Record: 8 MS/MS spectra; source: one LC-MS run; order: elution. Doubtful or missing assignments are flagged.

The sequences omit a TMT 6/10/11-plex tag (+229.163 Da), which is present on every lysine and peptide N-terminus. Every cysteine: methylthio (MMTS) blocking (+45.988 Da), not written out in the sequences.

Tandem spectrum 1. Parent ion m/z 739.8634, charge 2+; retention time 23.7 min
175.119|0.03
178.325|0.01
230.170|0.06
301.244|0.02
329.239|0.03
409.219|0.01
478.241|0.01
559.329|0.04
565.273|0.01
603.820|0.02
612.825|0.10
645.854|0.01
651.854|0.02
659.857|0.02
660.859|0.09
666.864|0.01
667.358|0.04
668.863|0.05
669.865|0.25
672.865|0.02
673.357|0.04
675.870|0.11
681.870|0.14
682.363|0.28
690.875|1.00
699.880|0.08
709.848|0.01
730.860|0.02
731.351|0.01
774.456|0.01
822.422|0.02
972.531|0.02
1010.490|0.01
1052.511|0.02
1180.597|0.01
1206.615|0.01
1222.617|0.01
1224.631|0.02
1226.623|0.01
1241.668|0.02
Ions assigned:
690.88 prec-H3PO4^2
230.17 intact tag
559.33 b3
329.24 b1
175.12 y1
301.24 a1
1052.51 b7-H2O
603.82 b9-H3PO4^2
730.86 prec-H2O^2
972.53 b7-H3PO4
822.42 y7-H3PO4
731.35 prec-NH3^2
409.22 y3
1206.62 b9-H3PO4
565.27 y5-H3PO4
478.24 y4-H3PO4
Peptide matches:
* VTETRSS(ph)FSR | 80%
* VTETRS(ph)SFSR | 10%
The doubt is over which residue is modified.
Species: Mus musculus

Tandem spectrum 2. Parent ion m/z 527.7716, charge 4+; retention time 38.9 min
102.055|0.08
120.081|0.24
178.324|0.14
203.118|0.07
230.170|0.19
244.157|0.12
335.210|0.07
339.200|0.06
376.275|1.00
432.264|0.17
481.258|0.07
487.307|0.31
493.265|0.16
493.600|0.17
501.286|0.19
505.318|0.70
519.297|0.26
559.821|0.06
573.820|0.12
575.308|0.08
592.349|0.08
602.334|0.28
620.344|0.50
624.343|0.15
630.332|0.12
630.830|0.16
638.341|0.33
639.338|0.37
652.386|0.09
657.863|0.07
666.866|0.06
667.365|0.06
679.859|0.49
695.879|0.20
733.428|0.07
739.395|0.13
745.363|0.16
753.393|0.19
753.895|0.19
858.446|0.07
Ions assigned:
376.28 y1
505.32 y2
620.34 b4
679.86 b10-H3PO4^2
639.34 y8-H3PO4^2
638.34 b9^2
487.31 y2-H2O
602.33 b4-H2O
519.30 b3
120.08 imm(F)
695.88 y9-H3PO4^2
501.29 b3-H2O
753.90 b11-H3PO4^2 M+1
230.17 intact tag
753.39 b11-H3PO4^2
432.26 b2
573.82 b8^2
244.16 y2-H2O^2
652.39 y3
575.31 y7-H3PO4^2
592.35 a4
102.06 imm(E)
733.43 b5
Peptide matches:
* TTSTLQREET(ph)FEK | 99%
Species: Mus musculus

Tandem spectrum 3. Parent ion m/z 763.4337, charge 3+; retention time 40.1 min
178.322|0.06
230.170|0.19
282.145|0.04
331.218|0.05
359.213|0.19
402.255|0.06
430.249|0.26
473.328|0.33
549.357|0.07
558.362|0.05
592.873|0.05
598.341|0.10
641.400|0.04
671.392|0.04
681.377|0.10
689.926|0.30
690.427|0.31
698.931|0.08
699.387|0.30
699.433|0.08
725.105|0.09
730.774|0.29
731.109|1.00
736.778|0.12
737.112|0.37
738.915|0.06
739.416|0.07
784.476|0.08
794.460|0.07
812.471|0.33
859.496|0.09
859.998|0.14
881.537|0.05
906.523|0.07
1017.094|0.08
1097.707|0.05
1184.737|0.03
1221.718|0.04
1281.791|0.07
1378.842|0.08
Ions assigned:
473.33 y2
812.47 b6
690.43 y9-H3PO4^2 M+1
689.93 y9-H3PO4^2
699.39 b5
730.77 prec-H3PO4^3
430.25 b2
230.17 intact tag
359.21 b1
860.00 b13-H3PO4^2 M+1
598.34 b4
681.38 b5-H2O
859.50 b13-H3PO4^2
784.48 a6
1378.84 y9-H3PO4
794.46 b6-H2O
549.36 y6-H3PO4^2
739.42 y9^2 M+1
1281.79 y8-H3PO4
738.92 y9^2
402.26 a2
1097.71 y6-H3PO4
592.87 y7-H3PO4^2
331.22 a1
641.40 y8-H3PO4^2
671.39 a5
282.15 int(PPS)
1184.74 y7-H3PO4
Peptide matches:
* EAPATLPPSPTKS(ph)PK | 65%
* EAPATLPPS(ph)PTKSPK | 25%
* EAPATLPPSPT(ph)KSPK | 5%
The doubt is over which residue is modified.
Species: Mus musculus

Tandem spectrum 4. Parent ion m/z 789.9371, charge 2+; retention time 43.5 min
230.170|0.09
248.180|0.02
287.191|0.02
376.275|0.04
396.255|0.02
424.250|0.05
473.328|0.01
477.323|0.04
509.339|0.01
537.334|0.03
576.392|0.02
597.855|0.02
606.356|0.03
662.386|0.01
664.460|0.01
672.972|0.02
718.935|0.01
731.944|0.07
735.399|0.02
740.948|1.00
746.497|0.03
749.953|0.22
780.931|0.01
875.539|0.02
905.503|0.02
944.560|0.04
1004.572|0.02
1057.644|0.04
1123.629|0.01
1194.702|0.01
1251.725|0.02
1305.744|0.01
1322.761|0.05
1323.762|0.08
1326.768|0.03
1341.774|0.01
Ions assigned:
740.95 prec-H3PO4^2
230.17 intact tag
424.25 b2
477.32 y2
376.28 y1
944.56 y7-H3PO4
1057.64 y8-H3PO4
746.50 y5
537.33 b3
606.36 b4-H3PO4
396.26 a2
735.40 b5-H3PO4
287.19 b1
576.39 y3
597.86 y9-H3PO4^2
875.54 y6
1004.57 b8-H3PO4
905.50 b7-H3PO4
1194.70 y9-H3PO4
509.34 a3
780.93 prec-H2O^2
Peptide matches:
* GHLS(ph)EGLVTK | 99%
Species: Mus musculus

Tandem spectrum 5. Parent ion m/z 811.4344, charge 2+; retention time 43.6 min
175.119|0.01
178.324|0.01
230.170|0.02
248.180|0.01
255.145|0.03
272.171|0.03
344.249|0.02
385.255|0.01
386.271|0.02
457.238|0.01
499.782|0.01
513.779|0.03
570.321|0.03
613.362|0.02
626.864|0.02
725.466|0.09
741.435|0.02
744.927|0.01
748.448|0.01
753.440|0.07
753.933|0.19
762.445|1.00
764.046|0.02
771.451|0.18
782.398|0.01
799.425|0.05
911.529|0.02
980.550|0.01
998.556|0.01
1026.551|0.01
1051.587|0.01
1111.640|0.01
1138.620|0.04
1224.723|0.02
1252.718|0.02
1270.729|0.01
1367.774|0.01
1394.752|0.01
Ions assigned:
762.45 prec-H3PO4^2
725.47 y6
799.43 b6-H3PO4
1138.62 y11-H3PO4
513.78 b8-H3PO4^2
272.17 y2
255.15 y2-NH3
570.32 b9-H3PO4^2
386.27 b1
1252.72 b10-H3PO4
613.36 b4-H3PO4
911.53 y8
230.17 intact tag
626.86 b10-H3PO4^2
175.12 y1
385.26 y3
1026.55 b8-H3PO4
457.24 b7-H3PO4^2
1051.59 y10-H3PO4
980.55 y9-H3PO4
Peptide matches:
* RSAS(ph)ADNLILPR | 80%
* RS(ph)ASADNLILPR | 20%
The doubt is over which residue is modified.
Species: Mus musculus

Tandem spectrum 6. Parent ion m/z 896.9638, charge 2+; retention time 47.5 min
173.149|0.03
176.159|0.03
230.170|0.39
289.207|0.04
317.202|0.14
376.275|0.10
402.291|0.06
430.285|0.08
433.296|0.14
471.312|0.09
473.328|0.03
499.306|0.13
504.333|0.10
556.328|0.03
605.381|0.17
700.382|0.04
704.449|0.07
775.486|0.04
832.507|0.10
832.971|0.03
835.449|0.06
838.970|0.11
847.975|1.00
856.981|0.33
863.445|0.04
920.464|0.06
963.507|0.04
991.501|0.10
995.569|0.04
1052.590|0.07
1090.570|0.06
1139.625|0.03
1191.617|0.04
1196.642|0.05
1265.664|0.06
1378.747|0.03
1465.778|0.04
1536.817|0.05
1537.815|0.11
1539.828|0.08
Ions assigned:
847.98 prec-H3PO4^2
230.17 intact tag
605.38 y4
317.20 b1
433.30 y2
499.31 b3-H3PO4
376.28 y1
504.33 y3
832.51 y7
991.50 b9-H3PO4
430.29 b2
704.45 y5
1052.59 y9
920.46 b8-H3PO4
1265.66 y12-H3PO4
402.29 a2
1090.57 b10-H3PO4
1196.64 y11
700.38 b6-H3PO4
289.21 a1
775.49 y6
1191.62 b11-H3PO4
863.45 b7-H3PO4
995.57 y8
1139.63 y10
556.33 b4-H3PO4
1378.75 y13-H3PO4
Peptide matches:
* SLS(ph)GSGYGAVTAGK | 99%
Species: Mus musculus

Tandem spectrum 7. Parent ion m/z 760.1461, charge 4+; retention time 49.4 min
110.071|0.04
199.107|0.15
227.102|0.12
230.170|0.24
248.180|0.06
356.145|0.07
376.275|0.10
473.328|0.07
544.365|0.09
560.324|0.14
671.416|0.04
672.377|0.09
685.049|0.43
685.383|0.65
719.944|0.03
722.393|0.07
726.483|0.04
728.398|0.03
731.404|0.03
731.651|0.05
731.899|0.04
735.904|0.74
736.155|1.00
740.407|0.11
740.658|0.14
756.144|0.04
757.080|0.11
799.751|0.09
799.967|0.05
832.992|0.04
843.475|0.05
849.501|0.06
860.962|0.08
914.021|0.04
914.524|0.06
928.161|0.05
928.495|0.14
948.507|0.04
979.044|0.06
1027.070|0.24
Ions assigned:
230.17 intact tag
376.28 y1
672.38 b4
544.37 y3
473.33 y2
843.48 y6
Peptide matches:
* AELELRVS(ph)ENEEEKPSDAPK | 85%
* other | 15%
Species: Mus musculus

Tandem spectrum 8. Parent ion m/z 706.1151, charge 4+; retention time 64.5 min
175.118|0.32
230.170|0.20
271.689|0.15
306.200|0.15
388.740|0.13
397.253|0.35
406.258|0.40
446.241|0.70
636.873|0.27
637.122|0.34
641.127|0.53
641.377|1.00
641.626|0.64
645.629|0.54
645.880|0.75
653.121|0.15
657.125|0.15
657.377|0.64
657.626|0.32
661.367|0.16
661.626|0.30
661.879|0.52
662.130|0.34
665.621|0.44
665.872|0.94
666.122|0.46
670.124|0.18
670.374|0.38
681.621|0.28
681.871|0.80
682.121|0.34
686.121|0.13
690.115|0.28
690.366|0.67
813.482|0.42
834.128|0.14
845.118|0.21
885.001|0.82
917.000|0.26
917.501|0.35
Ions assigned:
885.00 y15-CH4SO^2
681.87 prec-H3PO4^4 M+1
446.24 b5-H3PO4^2
690.37 prec-CH4SO^4 M+1
813.48 y7
917.50 y15^2 M+1
682.12 prec-H3PO4^4 M+2
175.12 y1
681.62 prec-H3PO4^4
690.12 prec-CH4SO^4
917.00 y15^2
230.17 intact tag
271.69 b2^2
306.20 b3-H3PO4^2
Peptide matches:
* RRS(ph)LS(ph)PTYIELM(ox)RPVSELIR | 85%
* other | 15%
Species: Mus musculus

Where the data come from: The sample was sourced from Mus musculus. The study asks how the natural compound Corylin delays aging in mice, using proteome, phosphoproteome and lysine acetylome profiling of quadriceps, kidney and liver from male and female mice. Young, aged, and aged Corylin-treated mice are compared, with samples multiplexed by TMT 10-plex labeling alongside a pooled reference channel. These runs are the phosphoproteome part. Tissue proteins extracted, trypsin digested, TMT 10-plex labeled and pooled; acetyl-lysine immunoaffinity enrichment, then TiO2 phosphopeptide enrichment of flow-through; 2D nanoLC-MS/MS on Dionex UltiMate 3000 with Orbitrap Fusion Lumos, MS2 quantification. The digestion used trypsin. Spectra were acquired on Orbitrap Fusion Lumos.